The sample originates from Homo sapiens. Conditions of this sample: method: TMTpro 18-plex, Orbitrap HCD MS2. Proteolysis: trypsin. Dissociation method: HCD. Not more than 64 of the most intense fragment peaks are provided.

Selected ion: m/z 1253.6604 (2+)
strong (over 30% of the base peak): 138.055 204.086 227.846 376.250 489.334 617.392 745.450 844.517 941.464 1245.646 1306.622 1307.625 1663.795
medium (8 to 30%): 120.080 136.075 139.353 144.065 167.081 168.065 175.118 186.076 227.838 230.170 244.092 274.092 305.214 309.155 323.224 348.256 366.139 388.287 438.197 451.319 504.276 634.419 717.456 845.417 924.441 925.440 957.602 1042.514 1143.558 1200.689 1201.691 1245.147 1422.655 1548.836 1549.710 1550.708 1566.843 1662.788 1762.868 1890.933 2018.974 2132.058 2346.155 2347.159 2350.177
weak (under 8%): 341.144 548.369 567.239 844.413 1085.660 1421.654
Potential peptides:
1) [+304.2071]-ALQQVIQDYTTPPNEELSR (99%)
Molecular formula: C103[13C]7H177N27[15N]2O37
Monoisotopic mass: 2505.3036 Da
Precursor error: +1.1 ppm
Matched intensity: 58%
Backbone bonds with an ion: 15 of 18
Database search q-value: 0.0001
Protein's organism: Homo sapiens
Precursor neutral mass: 2505.306 Da
Order not shown by the fragments: P13-E15, L17-S18
Assignments: 941.464 y8, 376.250 b1, 745.450 b4, 1245.646 prec-NH3++ 13C, 844.517 b5, 1307.625 y11 13C, 1306.622 y11, 617.392 b3, 489.334 b2, 1550.708 y13 13C, 305.214 whole tag, 957.602 b6, 175.118 y1, 1245.147 prec-NH3++, 1201.691 b8 13C, 1549.710 y13, 925.440 y8-NH3 13C, 924.441 y8-NH3, 136.075 imm. Y, 1042.514 y9, 348.256 a1, 504.276 y4, 1200.689 b8, 2132.058 b16, 1662.788 y14, 244.092 QD internal, 309.155 PPN internal, 1143.558 y10, 717.456 a4, 438.197 PPNE internal, 845.417 y7 13C, 1085.660 b7, 844.413 y7, 341.144 PNE internal, 1421.654 y12, 567.239 PPNEE internal